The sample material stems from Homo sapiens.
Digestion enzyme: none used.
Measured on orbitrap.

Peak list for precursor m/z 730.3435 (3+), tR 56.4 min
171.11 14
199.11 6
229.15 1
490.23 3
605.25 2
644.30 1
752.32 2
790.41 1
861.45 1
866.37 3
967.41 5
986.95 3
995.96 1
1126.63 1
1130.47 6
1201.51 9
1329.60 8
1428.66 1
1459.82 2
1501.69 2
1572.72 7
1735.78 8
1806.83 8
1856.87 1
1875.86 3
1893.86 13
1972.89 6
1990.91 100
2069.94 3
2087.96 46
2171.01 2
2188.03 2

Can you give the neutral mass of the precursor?
The calculation (m/z − 1.00728) × 3 returns 2188.009 Da.

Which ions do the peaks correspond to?
490.23 (y4), 605.25 (y5), 752.32 (y6), 866.37 (y7), 967.41 (y8), 1130.47 (y9), 1201.51 (y10), 1329.60 (y11), 1428.66 (y12), 1572.72 (y14), 1735.78 (y15), 1806.83 (y16), 1893.86 (y17), 1990.91 (y18), 995.96 (y18(2+)), 2087.96 (y19), 199.11 (b2), 1875.86 (y17-H2O), 1972.89 (y18-H2O), 986.95 (y18-H2O(2+)), 2069.94 (y19-H2O), 171.11 (a2)

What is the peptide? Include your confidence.
TPPSAYGSVKAYTNFDAERD
How sure: high, 99%

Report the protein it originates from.
Annexin A2 (ANXA2, P07355), residues 19 to 38 (shared; other genes: 1).

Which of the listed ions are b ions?
b2.

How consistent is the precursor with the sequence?
Computed m/z 730.3430, giving +0.6 ppm error.

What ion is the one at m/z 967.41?
The ion y8 gives the peak at m/z 967.41; it corresponds to the last 8 residues (TNFDAERD), charge 1+.